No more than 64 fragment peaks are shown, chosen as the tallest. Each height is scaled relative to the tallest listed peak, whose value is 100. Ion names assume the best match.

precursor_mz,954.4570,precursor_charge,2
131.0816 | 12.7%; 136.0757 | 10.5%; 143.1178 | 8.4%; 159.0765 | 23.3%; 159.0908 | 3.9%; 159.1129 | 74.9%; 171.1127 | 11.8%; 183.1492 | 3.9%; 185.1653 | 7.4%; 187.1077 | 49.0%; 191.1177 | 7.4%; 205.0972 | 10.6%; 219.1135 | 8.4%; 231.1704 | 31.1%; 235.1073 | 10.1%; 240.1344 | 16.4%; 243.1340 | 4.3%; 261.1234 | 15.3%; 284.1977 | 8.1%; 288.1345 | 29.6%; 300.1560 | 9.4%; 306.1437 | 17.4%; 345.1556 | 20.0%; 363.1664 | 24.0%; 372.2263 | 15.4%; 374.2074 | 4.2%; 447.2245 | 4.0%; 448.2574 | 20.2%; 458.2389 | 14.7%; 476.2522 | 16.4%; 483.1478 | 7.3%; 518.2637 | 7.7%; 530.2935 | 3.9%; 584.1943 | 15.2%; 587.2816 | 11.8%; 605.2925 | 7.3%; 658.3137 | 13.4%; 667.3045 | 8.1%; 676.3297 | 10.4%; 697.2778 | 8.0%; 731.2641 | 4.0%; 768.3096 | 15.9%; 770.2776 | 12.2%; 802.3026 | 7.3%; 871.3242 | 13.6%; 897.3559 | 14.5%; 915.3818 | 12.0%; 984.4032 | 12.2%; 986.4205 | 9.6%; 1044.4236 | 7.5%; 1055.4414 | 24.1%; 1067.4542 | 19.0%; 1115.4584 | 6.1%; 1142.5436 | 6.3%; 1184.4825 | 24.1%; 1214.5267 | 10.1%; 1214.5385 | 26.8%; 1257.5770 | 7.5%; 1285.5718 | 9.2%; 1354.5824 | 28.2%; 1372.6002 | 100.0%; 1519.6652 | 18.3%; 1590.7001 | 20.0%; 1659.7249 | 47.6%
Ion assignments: 1372.60 = b13 | 159.11 = internal SV-CO | 187.11 = internal SV | 1659.72 = b16-H2O | 231.17 = y2 | 288.13 = b3-H2O | 1354.58 = b13-H2O | 363.17 = b4 | 159.08 = b2 | 448.26 = a5 | 345.16 = b4-H2O | 1590.70 = b15 | 1519.67 = b14 | 306.14 = b3 | 476.25 = b5 | 458.24 = b5-H2O | 658.31 = b7-H2O | 131.08 = a2 | 171.11 = internal GL | 587.28 = b6-H2O | 205.10 = internal FG | 676.33 = b7 | 300.16 = internal GLE | 143.12 = internal GL-CO | 219.11 = internal AF | 1257.58 = b12 | 191.12 = internal AF-CO | 605.29 = b6 | 483.15 = internal HDDD | 1142.54 = b11 | 243.13 = internal LE | 447.22 = internal FGLE
Ranked matches:
1. SAFGLEALTHDDDFASVL	0.99
Molecular formula: C85H126N20O30
Theoretical neutral mass: 1906.8949 Da
Precursor mass error: +2.4 ppm
Explained intensity: 65%
Cleavages seen: 12 of 17
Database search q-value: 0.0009
Observed mass: 1906.899 Da
Cleavage: one end was not made by the enzyme

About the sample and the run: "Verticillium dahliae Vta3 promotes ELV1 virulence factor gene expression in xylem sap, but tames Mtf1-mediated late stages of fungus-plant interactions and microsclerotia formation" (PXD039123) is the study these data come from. The sample was sourced from Verticillium dahliae JR2. Conditions of this sample: strain: JR2; material: mycelium; medium: potato dextrose medium; time: 5 days growth; extract: GFP-Trap pull-down eluate. Cleavage enzyme: trypsin. Measurements were performed with Q Exactive HF as the instrument. These are deconvoluted peaks, so an ion of higher charge, the precursor included, can appear at its 1+ m/z.